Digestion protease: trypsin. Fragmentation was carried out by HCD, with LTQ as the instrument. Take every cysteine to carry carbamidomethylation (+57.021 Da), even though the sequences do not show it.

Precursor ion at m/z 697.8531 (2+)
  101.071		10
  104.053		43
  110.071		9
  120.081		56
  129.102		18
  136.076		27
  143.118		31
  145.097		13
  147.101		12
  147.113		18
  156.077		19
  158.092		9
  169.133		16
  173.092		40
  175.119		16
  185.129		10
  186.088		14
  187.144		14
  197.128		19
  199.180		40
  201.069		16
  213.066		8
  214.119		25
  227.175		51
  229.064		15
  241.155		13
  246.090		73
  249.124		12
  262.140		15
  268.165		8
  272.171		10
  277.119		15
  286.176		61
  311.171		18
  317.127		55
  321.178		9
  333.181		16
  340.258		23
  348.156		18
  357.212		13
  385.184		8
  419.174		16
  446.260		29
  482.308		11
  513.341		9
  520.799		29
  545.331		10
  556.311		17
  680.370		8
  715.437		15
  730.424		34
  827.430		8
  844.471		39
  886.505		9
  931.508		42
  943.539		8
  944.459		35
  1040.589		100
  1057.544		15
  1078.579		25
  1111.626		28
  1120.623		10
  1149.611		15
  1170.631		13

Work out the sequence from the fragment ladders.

The neutral mass calculated from the precursor m/z 697.8531 and charge 2+ is 1393.692 Da.

The y series is read from the C-terminus and starts from water plus a proton (19.018):
y1 147.113: +128.095 = K
y2 262.140: +115.027 = D
y3 333.181: +71.041 = A
y4 446.260: +113.079 = L/I
y5 545.331: +99.071 = V
y7 715.437: +170.106 = a gap, perhaps A + V, or G + L/I
y8 844.471: +129.034 = E
y9 931.508: +87.037 = S
y10 1078.579: +147.071 = F
y11 1149.611: +71.032 = A
Subtract the last y ion from the whole peptide (MH+): 245.09 = a gap, perhaps M + N

In the b series, reading runs from the N-terminus and begins at a proton (1.007):
b2 246.090: +245.083 = a gap, perhaps M + N
b3 317.127: +71.037 = A

That gives [gap 245.083]AFSE[gap 170.106]VLADK; these steps do not settle the rest. L = Leu or Ile.

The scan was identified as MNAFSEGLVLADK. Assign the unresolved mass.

245.083: MN, 245.083 by calculation
170.106: GL, 170.106 by calculation
Its calculated mass is 1393.691 Da, and the precursor gives 1393.692.

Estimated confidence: 0.99
Labelled peaks: 104.053 (immonium M), 120.081 (immonium F), 129.102 (y1-H2O), 147.113 (y1), 229.064 (b2-NH3), 246.090 (b2), 262.140 (y2), 317.127 (b3), 333.181 (y3), 446.260 (y4), 545.331 (y5), 715.437 (y7), 844.471 (y8), 931.508 (y9), 1078.579 (y10), 1149.611 (y11)